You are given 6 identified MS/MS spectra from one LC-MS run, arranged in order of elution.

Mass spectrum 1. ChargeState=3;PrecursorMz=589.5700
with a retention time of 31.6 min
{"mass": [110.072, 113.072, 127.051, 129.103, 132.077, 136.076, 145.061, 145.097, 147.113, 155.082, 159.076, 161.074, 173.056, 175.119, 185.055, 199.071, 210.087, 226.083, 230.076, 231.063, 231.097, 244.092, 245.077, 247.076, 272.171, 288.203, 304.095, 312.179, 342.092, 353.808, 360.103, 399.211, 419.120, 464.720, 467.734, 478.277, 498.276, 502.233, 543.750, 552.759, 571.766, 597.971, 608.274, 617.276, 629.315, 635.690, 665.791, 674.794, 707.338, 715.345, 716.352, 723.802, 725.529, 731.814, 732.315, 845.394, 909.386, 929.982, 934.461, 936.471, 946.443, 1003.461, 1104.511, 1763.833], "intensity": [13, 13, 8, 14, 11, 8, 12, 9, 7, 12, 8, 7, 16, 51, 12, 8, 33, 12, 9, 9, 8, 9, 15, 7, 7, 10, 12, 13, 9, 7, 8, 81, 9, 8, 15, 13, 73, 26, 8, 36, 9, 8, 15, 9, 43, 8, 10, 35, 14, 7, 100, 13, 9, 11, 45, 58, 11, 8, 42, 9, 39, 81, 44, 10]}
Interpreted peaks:
175.119 → y1 +R
312.179 → y2 +H
399.211 → y3 +S
498.276 → y4 +V
629.315 → y5 +M
716.352 → y6 +S
845.394 → y7 +E
946.443 → y8 +T
1003.461 → y9 +G
502.233 → y9++
1104.511 → y10 +T
552.759 → y10++
617.276 → y11++ +E
674.794 → y12++ +N(deam)
732.315 → y13++ +D
173.056 → b2 +DG
304.095 → b3 +M
419.120 → b4 +D
464.720 → y8-H2O++
543.750 → y10-H2O++
608.274 → y11-H2O++
665.791 → y12-H2O++
723.802 → y13-NH3++
145.061 → a2
159.076 → int(TG)
231.063 → int(DN(deam))
231.097 → int(ET)
245.077 → int(N(deam)E)
247.076 → int(MD)
342.092 → int(DN(deam)E-H2O)
360.103 → int(DN(deam)E)
110.072 → Imm-H
Peptide call: DGMDN(deam)ETGTESMVSHR
Chance of being right: 0.99
Modifications: deamidation on N5; Matched intensity: 71%; Bond coverage: 14 of 15; Measured neutral mass: 1765.688 Da

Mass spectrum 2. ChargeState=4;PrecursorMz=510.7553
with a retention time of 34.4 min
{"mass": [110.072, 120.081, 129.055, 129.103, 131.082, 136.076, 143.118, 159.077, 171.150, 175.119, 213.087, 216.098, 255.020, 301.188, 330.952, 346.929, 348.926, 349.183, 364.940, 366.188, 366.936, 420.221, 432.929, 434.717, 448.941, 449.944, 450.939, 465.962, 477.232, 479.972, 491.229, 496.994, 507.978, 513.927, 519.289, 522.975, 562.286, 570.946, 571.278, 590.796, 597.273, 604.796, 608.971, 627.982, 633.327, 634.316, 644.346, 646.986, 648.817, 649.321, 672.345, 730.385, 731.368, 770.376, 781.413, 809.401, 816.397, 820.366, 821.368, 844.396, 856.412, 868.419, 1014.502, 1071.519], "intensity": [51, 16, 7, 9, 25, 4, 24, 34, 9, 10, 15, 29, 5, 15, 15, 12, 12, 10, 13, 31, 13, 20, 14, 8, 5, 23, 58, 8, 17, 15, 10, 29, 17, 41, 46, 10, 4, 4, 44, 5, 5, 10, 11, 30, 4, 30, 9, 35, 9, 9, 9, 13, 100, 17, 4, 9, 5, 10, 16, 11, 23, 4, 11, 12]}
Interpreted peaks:
175.119 → y1 +R
349.183 → y3 +SS
420.221 → y4 +A
519.289 → y5 +V
634.316 → y6 +N(deam)
731.368 → y7 +P
366.188 → y7++
868.419 → y8 +H
434.717 → y8++
648.817 → y12++
513.927 → y14+++ +SR
856.412 → y16++ +GD
571.278 → y16+++
608.971 → y17+++ +I
627.982 → y18+++ +G
646.986 → y19+++ +G
159.077 → b2 +TG
216.098 → b3 +G
131.082 → a2
213.087 → int(PN(deam))
110.072 → Imm-H
120.081 → Imm-F
649.321 → y12++ iso1
Peptide call: TGGIGDSRPPSFHPN(deam)VASSR
Chance of being right: 0.99
Modifications: deamidation on N15; Matched intensity: 56%; Bond coverage: 13 of 19; From protein: Segment polarity protein dishevelled homolog DVL-1 (DVL1, O14640); Measured neutral mass: 2038.992 Da

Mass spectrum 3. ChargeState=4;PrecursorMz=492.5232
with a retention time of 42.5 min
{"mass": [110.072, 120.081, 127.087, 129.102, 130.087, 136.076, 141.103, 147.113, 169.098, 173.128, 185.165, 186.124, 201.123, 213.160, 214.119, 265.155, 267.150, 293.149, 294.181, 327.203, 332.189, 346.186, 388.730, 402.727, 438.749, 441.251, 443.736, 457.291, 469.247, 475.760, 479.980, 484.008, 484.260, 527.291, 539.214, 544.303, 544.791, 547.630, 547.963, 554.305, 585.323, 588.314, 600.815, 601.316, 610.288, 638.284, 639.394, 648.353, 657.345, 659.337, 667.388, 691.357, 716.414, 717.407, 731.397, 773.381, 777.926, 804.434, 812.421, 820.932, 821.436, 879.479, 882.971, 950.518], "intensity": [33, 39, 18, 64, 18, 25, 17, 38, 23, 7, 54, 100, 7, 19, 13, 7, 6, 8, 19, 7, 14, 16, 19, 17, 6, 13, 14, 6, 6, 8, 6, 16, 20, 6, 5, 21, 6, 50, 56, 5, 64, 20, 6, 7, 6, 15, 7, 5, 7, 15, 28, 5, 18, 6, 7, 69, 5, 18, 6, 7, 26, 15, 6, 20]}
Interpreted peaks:
147.113 → y1 +K
294.181 → y2 +F
441.251 → y3 +F
588.314 → y4 +F
716.414 → y5 +K
879.479 → y6 +Y
950.518 → y7 +A
475.760 → y7++
820.932 → y13++
547.630 → y13+++
585.323 → y14+++ +L
214.119 → b2 +NV
327.203 → b3 +L
129.102 → y1-H2O
130.087 → y1-NH3
812.421 → y13-NH3++
186.124 → a2
173.128 → int(LS-CO)
185.165 → int(VL-CO)
201.123 → int(LS)
213.160 → int(VL)
110.072 → Imm-H
120.081 → Imm-F
136.076 → Imm-Y
547.963 → y13+++ iso1
Peptide call: NVLSNRPVHAYKFFFK
Chance of being right: 0.99
Modifications: none; Matched intensity: 59%; Bond coverage: 9 of 15; Measured neutral mass: 1966.064 Da

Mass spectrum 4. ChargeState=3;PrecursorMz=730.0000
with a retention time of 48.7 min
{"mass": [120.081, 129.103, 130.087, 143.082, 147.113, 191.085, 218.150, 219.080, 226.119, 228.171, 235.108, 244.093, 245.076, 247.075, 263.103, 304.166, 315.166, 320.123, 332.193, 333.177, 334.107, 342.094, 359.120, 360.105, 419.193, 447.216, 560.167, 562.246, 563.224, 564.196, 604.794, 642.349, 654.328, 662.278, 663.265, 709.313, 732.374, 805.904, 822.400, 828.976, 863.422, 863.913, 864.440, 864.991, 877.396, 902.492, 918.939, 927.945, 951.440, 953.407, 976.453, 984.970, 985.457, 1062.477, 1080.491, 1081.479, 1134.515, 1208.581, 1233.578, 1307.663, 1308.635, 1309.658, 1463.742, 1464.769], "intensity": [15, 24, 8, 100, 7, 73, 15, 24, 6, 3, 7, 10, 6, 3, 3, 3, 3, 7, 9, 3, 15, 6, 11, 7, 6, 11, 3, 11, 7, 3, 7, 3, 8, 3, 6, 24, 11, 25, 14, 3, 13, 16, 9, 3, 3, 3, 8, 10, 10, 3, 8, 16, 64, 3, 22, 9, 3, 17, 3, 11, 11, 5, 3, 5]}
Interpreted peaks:
147.113 → y1 +K
218.150 → y2 +A
332.193 → y3 +N
447.216 → y4 +D
562.246 → y5 +D
709.313 → y6 +F
822.400 → y7 +I
951.440 → y8 +E
1080.491 → y9 +E
1208.581 → y10 +K
604.794 → y10++
654.328 → y11++ +V
1463.742 → y13 +GV
732.374 → y13++
805.904 → y14++ +F
863.422 → y15++ +D
927.945 → y16++ +Q(deam)
985.457 → y17++ +D
219.080 → b2 +SM
334.107 → b3 +D
129.103 → y1-H2O
130.087 → y1-NH3
315.166 → y3-NH3
1062.477 → y9-H2O
918.939 → y16-H2O++
976.453 → y17-H2O++
560.167 → b5-H2O
191.085 → a2
228.171 → int(VK)
235.108 → int(DF-CO)
245.076 → int(DQ(deam))
247.075 → int(MD)
263.103 → int(DF)
304.166 → int(FGV)
320.123 → int(DFG)
360.105 → int(DQ(deam)D)
419.193 → int(DFGV)
120.081 → Imm-F
Peptide call: SMDQ(deam)DFGVVKEEIFDDNAK
Chance of being right: 0.98
Modifications: deamidation on Q4; Matched intensity: 66%; Bond coverage: 16 of 18; Measured neutral mass: 2186.978 Da

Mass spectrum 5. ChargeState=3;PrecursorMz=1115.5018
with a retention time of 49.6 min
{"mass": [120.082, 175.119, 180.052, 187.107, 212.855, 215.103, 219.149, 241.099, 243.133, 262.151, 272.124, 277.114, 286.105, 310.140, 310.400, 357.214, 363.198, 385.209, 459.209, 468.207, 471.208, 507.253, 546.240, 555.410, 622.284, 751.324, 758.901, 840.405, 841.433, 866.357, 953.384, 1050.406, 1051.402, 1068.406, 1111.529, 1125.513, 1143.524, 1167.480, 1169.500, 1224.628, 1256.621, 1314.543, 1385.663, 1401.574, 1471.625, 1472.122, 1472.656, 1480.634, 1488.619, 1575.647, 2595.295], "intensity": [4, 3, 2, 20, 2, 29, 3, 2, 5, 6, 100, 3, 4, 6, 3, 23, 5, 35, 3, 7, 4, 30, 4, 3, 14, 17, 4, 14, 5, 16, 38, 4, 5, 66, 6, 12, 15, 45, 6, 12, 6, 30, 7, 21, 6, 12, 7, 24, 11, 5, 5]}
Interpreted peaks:
175.119 → y1 +R
262.151 → y2 +S
363.198 → y3 +T
507.253 → y5 +GS
622.284 → y6 +D
751.324 → y7 +E
866.357 → y8 +D
953.384 → y9 +S
1068.406 → y10 +D
1167.480 → y11 +V
1314.543 → y12 +F
1401.574 → y13 +S
1488.619 → y14 +S
1575.647 → y15 +S
1480.634 → y29++
215.103 → b2 +DV
272.124 → b3 +G
385.209 → b4 +L
1111.529 → b12
1224.628 → b13 +L
1050.406 → y10-H2O
1471.625 → y29-H2O++
1472.122 → y29-NH3++
187.107 → a2
357.214 → a4
243.133 → int(EL)
310.140 → int(PPD)
459.209 → int(SELE)
468.207 → int(PPDSA)
120.082 → Imm-F
1051.402 → y10-H2O iso1
Peptide call: DVGLPPDSASTALSSELESSSFVDSDEDGSTSR
Chance of being right: 0.99
Modifications: none; Matched intensity: 85%; Bond coverage: 19 of 32; From protein: Segment polarity protein dishevelled homolog DVL-1 (DVL1, O14640); Measured neutral mass: 3343.484 Da

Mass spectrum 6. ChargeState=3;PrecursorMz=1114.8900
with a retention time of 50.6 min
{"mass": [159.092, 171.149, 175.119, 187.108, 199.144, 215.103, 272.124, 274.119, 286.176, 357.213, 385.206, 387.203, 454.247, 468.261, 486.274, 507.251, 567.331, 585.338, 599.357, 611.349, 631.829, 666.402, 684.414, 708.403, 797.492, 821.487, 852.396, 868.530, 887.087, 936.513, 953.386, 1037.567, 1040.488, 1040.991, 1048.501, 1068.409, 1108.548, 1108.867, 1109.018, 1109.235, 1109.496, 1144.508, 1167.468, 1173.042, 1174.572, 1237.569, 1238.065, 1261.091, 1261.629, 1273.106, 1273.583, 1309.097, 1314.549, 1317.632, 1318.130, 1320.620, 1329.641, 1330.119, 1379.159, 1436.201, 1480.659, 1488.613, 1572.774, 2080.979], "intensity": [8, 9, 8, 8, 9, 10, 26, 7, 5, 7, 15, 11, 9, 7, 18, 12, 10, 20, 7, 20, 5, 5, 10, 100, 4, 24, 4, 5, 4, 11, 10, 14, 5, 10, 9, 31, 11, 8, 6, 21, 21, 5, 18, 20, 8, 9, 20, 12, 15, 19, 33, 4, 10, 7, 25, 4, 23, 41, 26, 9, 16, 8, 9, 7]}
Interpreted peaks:
175.119 → y1 +R
611.349 → y5
708.403 → y6 +P
821.487 → y7 +L
936.513 → y8 +D
1037.567 → y9 +T
1261.629 → y11 +SH
1040.488 → y20++
1109.018 → y21++ +H
1144.508 → y22++ +A
1173.042 → y23++ +G
1237.569 → y24++ +E
1273.106 → y25++ +A
1329.641 → y26++ +L
1379.159 → y27++ +V
1048.501 → y30+++ +SWL
199.144 → b2 +VV
286.176 → b3 +S
585.338 → b5 +WL
684.414 → b6 +V
797.492 → b7 +L
868.530 → b8 +A
2080.979 → b21
1040.991 → b21++
1261.091 → b25++
1317.632 → b26++ +L
1320.620 → y26-H2O++
454.247 → b4-H2O
567.331 → b5-H2O
666.402 → b6-H2O
1309.097 → b26-NH3++
171.149 → a2
1108.548 → prec-H2O+++
1108.867 → prec-NH3+++
187.108 → int(VS)
274.119 → int(SW)
387.203 → int(SWL)
486.274 → int(VSWL)
159.092 → Imm-W
1238.065 → y24++ iso1
1318.130 → b26++ iso1
Peptide call: VVSWLVLAEGAHSDAGSQGTDSHTDLPPPLER picked at isotope +1
Chance of being right: 0.90
Modifications: none; Matched intensity: 63%; Bond coverage: 17 of 31; From protein: Segment polarity protein dishevelled homolog DVL-1 (DVL1, O14640); Measured neutral mass: 3341.648 Da (M+1 peak)
Probably co-isolated: DVGLPPDSASTALSSELESSSFVDSDEDGSTSR (3+, m/z 1115.50): b2 215.103, b3 272.124, b4 385.206, y5 507.251, y9 953.386, y10 1068.409, y12 1314.549, y14 1488.613

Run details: Sampled organism(s): Homo sapiens. The digestion used trypsin. Fragmented by HCD.